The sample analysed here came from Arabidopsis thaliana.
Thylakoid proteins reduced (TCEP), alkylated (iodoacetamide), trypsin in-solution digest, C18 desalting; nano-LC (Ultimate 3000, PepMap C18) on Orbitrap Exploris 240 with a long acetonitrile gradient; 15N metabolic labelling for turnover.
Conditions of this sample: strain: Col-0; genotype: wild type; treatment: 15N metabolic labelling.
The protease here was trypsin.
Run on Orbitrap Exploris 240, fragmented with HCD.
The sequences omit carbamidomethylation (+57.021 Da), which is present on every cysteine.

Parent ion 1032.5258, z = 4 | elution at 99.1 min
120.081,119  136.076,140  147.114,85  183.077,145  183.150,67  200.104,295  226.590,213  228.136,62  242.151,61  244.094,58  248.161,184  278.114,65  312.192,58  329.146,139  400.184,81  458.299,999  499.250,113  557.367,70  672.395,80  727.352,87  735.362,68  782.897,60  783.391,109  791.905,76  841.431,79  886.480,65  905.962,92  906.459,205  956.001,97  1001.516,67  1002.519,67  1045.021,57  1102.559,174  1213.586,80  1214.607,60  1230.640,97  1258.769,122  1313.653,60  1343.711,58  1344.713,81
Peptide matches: {"AQEAVVN(-nh3)GRPFSETLVEVLYNINEQLQTDDVDVPLTK": "60%"}
Measured neutral mass: 4126.074 Da
Fragment annotation:
immonium F: 120.08
immonium Y: 136.08
y1: 147.11
b2-NH3: 183.08
b2: 200.10
internal NI: 228.14
internal QL: 242.15
internal NE: 244.09
y2: 248.16
internal YN: 278.11
internal PLT: 312.19
b3: 329.15
b4: 400.18
y4: 458.30
b5: 499.25
y5: 557.37
y6: 672.40
b14^2+: 735.36
b15-H2O^2+: 782.90
b15-NH3^2+: 783.39
b15^2+: 791.91
b16^2+: 841.43
y8: 886.48
b17^2+: 905.96
y9: 1001.52
y9 M+1: 1002.52
y10: 1102.56
y11-NH3: 1213.59
y21-H2O^2+: 1214.61
y11: 1230.64
y12: 1343.71
y12 M+1: 1344.71